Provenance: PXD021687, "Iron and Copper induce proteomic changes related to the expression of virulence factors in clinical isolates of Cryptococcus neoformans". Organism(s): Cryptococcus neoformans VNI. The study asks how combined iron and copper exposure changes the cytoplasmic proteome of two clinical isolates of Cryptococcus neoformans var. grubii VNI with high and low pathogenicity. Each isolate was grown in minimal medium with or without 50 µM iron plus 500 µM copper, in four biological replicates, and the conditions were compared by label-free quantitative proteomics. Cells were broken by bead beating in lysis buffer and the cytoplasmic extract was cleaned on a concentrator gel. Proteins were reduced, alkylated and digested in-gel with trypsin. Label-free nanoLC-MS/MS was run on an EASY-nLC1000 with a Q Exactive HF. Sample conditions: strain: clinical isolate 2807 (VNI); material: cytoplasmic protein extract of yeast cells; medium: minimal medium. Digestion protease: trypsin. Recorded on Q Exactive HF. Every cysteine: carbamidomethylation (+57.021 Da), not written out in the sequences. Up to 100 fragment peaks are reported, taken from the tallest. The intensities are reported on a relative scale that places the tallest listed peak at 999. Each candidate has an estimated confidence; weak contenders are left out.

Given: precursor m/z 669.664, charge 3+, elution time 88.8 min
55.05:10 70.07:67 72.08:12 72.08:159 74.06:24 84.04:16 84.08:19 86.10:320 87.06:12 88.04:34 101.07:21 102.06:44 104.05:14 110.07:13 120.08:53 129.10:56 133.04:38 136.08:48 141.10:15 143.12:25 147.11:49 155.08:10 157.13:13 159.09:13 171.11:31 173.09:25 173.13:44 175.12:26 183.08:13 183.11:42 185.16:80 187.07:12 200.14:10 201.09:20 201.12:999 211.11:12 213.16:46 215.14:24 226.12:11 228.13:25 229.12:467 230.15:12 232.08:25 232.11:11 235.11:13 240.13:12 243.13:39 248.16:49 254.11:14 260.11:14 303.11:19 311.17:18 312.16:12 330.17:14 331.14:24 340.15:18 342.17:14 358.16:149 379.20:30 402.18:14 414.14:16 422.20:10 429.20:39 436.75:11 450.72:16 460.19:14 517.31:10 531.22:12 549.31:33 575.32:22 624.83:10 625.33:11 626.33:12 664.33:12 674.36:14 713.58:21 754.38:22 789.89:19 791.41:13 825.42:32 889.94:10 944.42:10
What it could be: {"DLEAACVEVIDKDGIMTK": "99%"}
Modifications: only the fixed ones; Molecular formula: C84H143N21O31S2; Calculated monoisotopic mass: 2005.9700 Da; Share of listed intensity explained: 82%; Bonds covered: 11 of 17; Source protein: Isocitrate dehydrogenase [NADP] (CNAG_03920, J9VP27); Location: 397-414; Protein's organism: Cryptococcus neoformans; Order not shown by the fragments: D1-L2, E8-K12, G14-I15
Peak annotations: 147.11 y1, 74.06 y1++, 248.16 y2, 379.20 y3, 549.31 y5, 664.33 y6, 624.83 y11++, 674.36 y12++, 754.38 y13++, 789.89 y14++, 825.42 y15++, 889.94 y16++, 229.12 b2, 358.16 b3, 429.20 b4, 129.10 y1-H2O, 230.15 y2-H2O, 211.11 b2-H2O, 340.15 b3-H2O, 88.04 a1, 201.12 a2, 330.17 a3, 143.12 internal-GI-CO, 171.11 internal-GI, 173.09 internal-EA-CO, 183.08 internal-EA-H2O, 185.16 internal-VI-CO, 201.09 internal-EA, 213.16 internal-VI, 215.14 internal-LE-CO, 232.08 internal-AC, 232.11 internal-CV-CO, 243.13 internal-LE, 260.11 internal-CV, 303.11 internal-AAC, 331.14 internal-ACV, 402.18 internal-AACV, 460.19 internal-ACVE, 72.08 Imm-V, 84.04 Imm-E-H2O, 84.08 Imm-K-NH3, 86.10 Imm-L/I, 102.06 Imm-E, 104.05 Imm-M, 133.04 Imm-C(cam), 625.33 y11++ M+1